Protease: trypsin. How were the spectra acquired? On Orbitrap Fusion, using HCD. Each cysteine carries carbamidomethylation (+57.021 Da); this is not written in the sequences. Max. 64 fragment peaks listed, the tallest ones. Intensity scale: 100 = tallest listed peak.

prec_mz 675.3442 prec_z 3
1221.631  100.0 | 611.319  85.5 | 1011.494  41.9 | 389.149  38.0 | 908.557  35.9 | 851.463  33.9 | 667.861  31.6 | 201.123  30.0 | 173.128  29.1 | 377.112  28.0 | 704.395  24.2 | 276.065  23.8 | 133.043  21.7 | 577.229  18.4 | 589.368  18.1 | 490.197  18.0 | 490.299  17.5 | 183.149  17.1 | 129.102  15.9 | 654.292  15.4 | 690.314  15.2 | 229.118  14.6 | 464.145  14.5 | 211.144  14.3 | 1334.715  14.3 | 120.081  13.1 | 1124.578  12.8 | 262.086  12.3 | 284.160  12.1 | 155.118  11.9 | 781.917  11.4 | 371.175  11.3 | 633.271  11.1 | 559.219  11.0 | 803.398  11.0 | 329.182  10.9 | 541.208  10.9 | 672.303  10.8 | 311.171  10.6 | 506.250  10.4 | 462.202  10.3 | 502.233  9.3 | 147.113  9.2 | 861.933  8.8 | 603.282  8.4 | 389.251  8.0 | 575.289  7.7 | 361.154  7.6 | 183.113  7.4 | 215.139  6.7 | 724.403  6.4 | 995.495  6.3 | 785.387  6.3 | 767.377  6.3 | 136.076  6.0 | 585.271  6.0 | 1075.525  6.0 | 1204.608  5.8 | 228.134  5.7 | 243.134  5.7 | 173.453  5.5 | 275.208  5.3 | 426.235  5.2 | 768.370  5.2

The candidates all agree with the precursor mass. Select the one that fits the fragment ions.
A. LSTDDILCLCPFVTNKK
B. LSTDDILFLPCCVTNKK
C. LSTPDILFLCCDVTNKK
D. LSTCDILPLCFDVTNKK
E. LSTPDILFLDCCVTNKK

Best fit: D
The counts of b and y ions that match are 7 for A, 7 for B, 8 for C, 23 for D and 7 for E.

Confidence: near certain
Identified fragments:
120.081 → F immonium
129.102 → y1-H2O
133.043 → C(cam) immonium
147.113 → y1
173.128 → a2
183.113 → b2-H2O
183.149 → int. LP-CO
201.123 → b2
211.144 → int. LP
229.118 → int. DI
262.086 → int. TC
275.208 → y2
276.065 → int. CD
284.160 → b3-H2O
371.175 → int. PLC
377.112 → int. TCD
389.149 → int. CDI
389.251 → y3
426.235 → y7 2+
462.202 → b4
464.145 → int. STCD
490.197 → int. TCDI
490.299 → y4
502.233 → int. CDIL
506.250 → y8 2+
559.219 → b5-H2O
577.229 → b5
589.368 → y5
611.319 → y10 2+
633.271 → int. PLCFD
667.861 → y11 2+
672.303 → b6-H2O
690.314 → b6
704.395 → y6
724.403 → y12 2+
781.917 → y13 2+
785.387 → b7-H2O
803.398 → b7
851.463 → y7
861.933 → y14 2+
1011.494 → y8
1124.578 → y9
1204.608 → y10-NH3
1221.631 → y10
1334.715 → y11